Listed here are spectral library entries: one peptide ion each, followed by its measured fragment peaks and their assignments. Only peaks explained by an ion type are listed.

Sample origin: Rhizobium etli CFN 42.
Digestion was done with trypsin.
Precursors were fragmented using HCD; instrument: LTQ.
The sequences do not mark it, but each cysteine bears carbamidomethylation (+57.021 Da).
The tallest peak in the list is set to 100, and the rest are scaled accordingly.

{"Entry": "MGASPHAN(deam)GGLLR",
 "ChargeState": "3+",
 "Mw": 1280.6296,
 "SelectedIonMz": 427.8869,
 "mz": [701.40,175.12,468.26,419.73,110.07,515.33,630.36,235.12,575.80,838.46,351.20,935.51,207.12,216.10,209.10,158.09,288.20,112.09,189.07,129.07,613.33,511.78],
 "intensity": [100,89,72,67,65,64,52,38,34,31,29,21,18,15,15,15,13,12,11,10,9,9],
 "assignment": ["y7","y1","y9++","y8++","H immonium","y5","y6","internal PH","y12++","y8","y7++","y9","internal PH-CO","internal GAS","internal HA","y1-NH3","y2","R-NH3 immonium","b2","internal GA","y6-NH3","y10++"]}
Posterior probability: 99%

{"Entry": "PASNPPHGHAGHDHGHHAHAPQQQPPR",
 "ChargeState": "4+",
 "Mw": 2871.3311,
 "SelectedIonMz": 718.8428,
 "mz": [835.07,850.46,902.09,799.40,169.10,141.10,714.84,925.77,921.50,370.17,802.72,714.59,425.73,1058.56,256.13,770.37,369.23,674.97,1129.59,873.08,352.16,651.29,714.34,529.78,1086.52,907.91,953.96,633.83,110.07,1011.96,989.47,209.10,976.44,625.35,730.87,724.68,1203.57,872.39,856.91,638.29,342.18,461.25,497.29,353.15,702.36,1155.05,803.86],
 "intensity": [100,89,36,34,31,31,29,27,26,25,24,24,22,21,16,15,15,13,13,11,11,11,10,10,10,10,9,9,9,9,8,8,8,7,7,7,7,7,7,7,6,6,6,5,5,5,5],
 "assignment": ["y23+++","y7","y25+++","y14++","b2","a2","p-NH3++++ iso1","y26+++","y8","b4","y22+++","p-NH3++++","y7++","y9","b3","y21+++","y3","b20+++","y10","y24+++","b4-H2O","b19+++","p-H2O++++","y9++","y20++","b18++","y17++","y11++","H immonium","b20++","y18++","internal HA","b19++","y5","y13++","y20+++","y22++","b17++","y15++","b13++","a4","y8++","y4","b4-NH3","y12++","y21++","b16++"]}
Posterior probability: 99%

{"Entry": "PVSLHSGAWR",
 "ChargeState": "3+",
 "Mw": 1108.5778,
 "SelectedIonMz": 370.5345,
 "mz": [576.29,110.07,175.12,169.13,357.18,348.17,489.26,713.35,159.09,284.16,158.09,197.13,338.18,344.17,695.34,266.15,251.15,448.23,225.10,457.24,187.11,379.24,558.28,413.72,404.72,826.43,506.77,267.66,159.11,913.47,112.09,361.20],
 "intensity": [100,98,53,43,40,38,36,35,19,16,13,12,11,10,10,9,9,8,8,7,7,7,7,7,7,6,6,6,5,5,5,4],
 "assignment": ["y5","H immonium","y1","a2","y6++","y6-H2O++","y4","y6","W immonium","b3","y1-NH3","b2","y9+++","y2-NH3","y6-H2O","b3-H2O","internal LH","y8-H2O++","internal HS","y8++","internal VS","b4-H2O","y5-H2O","y7++","y7-H2O++","y7","y9++","b5++","internal VS-CO","y8","R-NH3 immonium","y2"]}
Posterior probability: 99%

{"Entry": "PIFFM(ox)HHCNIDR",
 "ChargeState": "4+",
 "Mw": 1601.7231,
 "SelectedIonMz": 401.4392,
 "mz": [175.12,120.08,110.07,290.15,183.15,211.15,158.09,385.22,273.12,476.22,814.37,403.23,407.69,677.31],
 "intensity": [100,33,18,16,14,12,8,8,7,6,6,5,5,4],
 "assignment": ["y1","F immonium","H immonium","y2","a2","b2","y1-NH3","y3-H2O","y2-NH3","y7++","y6","y3","y6++","y5"]}
Posterior probability: 99%

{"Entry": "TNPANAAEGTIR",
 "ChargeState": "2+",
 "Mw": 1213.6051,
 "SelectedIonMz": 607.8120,
 "mz": [500.27,999.53,831.43,175.12,646.36,216.10,717.39,902.47,283.14,575.32,446.27,491.75,169.10,141.10,158.09,599.30,354.18,329.15,188.10,198.09,112.09,199.07,481.20],
 "intensity": [100,91,72,50,44,39,33,31,19,18,17,17,16,10,10,7,6,6,6,5,3,3,3],
 "assignment": ["y10++","y10","y8","y1","y6","b2","y7","y9","internal NPA","y5","y4","y10-NH3++","internal PA","internal PA-CO","y1-NH3","p-NH3++","internal PANA","internal AAEG","a2","b2-H2O","R-NH3 immonium","b2-NH3","b5-NH3"]}
Posterior probability: 99%

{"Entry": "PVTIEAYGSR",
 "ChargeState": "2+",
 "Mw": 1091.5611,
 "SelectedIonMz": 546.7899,
 "mz": [896.45,169.13,682.32,197.13,795.40,175.12,995.53,298.18,553.28,215.14,280.17,136.08,201.12,482.24,187.15,319.17],
 "intensity": [100,51,28,26,21,17,15,15,14,7,7,6,6,6,4,3],
 "assignment": ["y8","a2","y6","b2","y7","y1","y9","b3","y5","internal TI","b3-H2O","Y immonium","internal VT","y4","internal TI-CO","y3"]}
Posterior probability: 99%